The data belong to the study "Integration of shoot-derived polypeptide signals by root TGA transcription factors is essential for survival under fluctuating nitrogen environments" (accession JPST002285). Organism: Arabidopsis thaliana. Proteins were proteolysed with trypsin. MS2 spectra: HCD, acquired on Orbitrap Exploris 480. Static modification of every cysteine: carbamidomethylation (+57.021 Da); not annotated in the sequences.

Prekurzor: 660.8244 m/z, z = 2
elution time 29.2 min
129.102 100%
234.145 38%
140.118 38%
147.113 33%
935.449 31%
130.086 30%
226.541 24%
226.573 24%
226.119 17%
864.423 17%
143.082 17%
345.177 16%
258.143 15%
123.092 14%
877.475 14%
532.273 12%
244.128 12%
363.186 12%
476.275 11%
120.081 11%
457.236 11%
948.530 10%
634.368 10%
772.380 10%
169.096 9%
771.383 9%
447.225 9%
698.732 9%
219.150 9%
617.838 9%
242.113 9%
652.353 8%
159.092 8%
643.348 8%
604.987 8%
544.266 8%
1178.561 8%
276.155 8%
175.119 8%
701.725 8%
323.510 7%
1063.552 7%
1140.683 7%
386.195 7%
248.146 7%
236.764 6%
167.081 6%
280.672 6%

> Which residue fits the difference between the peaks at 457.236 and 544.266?
For a gap of 87.030, the match is serine (S), with residue mass 87.032.

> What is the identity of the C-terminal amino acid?
Lysine, written K.

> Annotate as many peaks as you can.
y1 147.113
y2 234.145
y3 363.186
y4 476.275
y7 864.423
y8 935.449
y9 1063.552
y9++ 532.273
y10 1178.561
b2 143.082
b5 457.236
b6 544.266
y1-H2O 129.102
y1-NH3 130.086
y3-H2O 345.177
W immonium 159.092

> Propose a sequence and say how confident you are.
AADKASDWLESK
Confidence: 99%